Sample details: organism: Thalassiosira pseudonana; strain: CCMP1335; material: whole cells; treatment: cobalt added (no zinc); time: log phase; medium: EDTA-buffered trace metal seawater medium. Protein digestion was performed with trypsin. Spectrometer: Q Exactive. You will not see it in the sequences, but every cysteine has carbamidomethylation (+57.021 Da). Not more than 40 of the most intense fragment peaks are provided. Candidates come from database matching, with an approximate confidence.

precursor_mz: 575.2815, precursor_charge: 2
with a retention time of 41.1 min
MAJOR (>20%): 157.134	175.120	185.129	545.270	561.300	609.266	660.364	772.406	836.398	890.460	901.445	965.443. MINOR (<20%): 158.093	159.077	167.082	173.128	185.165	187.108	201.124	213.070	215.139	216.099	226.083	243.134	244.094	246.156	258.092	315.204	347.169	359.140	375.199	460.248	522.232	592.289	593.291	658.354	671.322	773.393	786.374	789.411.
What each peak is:
ion	m/z
y1 +R	175.120
y2 +A	246.156
y3 +E	375.199
y4 +M(ox)	522.232
y5 +S	609.266
y7 +NL	836.398
y8 +E	965.443
b2 +AI	185.129
y1-NH3	158.093
y5-CH4SO	545.270
y6-CH4SO	658.354
y8-CH4SO	901.445
a2	157.134
internal LS-CO	173.128
internal LS	201.124
internal IE-CO	215.139
internal EN-CO	216.099
internal EN-H2O	226.083
internal IE	243.134
internal EN	244.094
Assignment: AIENLSM(ox)EAR (0.99)
Modified residues: oxidation on M7 | Monoisotopic mass: 1148.5496 Da | Mass error: -1.0 ppm | Matched intensity: 65% | Cleavages seen: 7 of 9 | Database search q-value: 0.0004 | Precursor neutral mass: 1148.548 Da | Order not shown by the fragments: A1-I2, N4-L5